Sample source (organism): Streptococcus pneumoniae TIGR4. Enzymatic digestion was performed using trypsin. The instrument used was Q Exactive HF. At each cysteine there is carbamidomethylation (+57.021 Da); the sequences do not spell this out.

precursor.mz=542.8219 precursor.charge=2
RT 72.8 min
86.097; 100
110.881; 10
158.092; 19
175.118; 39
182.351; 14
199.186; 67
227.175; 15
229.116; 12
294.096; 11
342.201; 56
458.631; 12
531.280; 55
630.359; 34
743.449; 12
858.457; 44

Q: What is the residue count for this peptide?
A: 10 residues in total.

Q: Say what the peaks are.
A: 175.118 [y(1) +R] | 531.280 [y(5)] | 630.359 [y(6) +V] | 743.449 [y(7) +L] | 858.457 [y(8) +D] | 227.175 [b(2) +LL] | 342.201 [b(3) +D] | 158.092 [y(1)-NH3] | 229.116 [int. LD] | 86.097 [imm(L/I)]

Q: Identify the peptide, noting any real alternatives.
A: LLDLVGLADR [very strong]

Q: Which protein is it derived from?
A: Methionine import ATP-binding protein MetN (metN, Q97T09), residues 132 to 141.

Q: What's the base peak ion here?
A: For m/z 86.097, the assignment is imm(L/I): the immonium ion of leucine or isoleucine.

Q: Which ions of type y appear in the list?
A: y1, y5, y6, y7 and y8.

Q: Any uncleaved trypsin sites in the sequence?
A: None.